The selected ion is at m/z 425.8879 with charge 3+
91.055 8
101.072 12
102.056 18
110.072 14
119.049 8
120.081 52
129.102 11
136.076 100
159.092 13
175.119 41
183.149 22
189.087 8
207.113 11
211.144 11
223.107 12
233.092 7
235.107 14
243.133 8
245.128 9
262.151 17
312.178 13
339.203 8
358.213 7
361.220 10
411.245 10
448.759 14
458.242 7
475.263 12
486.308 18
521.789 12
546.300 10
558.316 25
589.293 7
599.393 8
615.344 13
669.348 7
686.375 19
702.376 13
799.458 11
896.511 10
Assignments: 101.072 immonium Q; 102.056 immonium E; 110.072 immonium H; 120.081 immonium F; 136.076 immonium Y; 175.119 y1; 183.149 int PL-CO; 211.144 int PL; 223.107 a2; 233.092 b2-H2O; 312.178 y2; 339.203 int PLQ; 411.245 y3; 448.759 y7(2+); 558.316 y4; 669.348 y5-NH3; 686.375 y5; 799.458 y6; 896.511 y7
What it could be:
* YSEPLQFVHR, probability 0.99
Mods: none
Chemical formula: C59H86N16O16
Calculated mass: 1274.6408 Da
Precursor mass error: +0.9 ppm
Matched intensity: 64%
Bonds covered: 7 of 9
Protein's organism: Myxococcus xanthus
Precursor neutral mass: 1274.642 Da
Likely co-fragmented peptide: KPFLLEANVSR/3 at m/z 425.25, with 262.151 y2; 361.220 y3; 475.263 y4; 486.308 b4; 546.300 y5; 599.393 b5

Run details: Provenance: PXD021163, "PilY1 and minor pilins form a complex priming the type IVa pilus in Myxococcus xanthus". Taxonomy: Myxococcus xanthus DK 1622. Recorded for this sample: strain: DK1622 derivative. Enzyme used for proteolysis: trypsin. Acquisition was done on Q Exactive.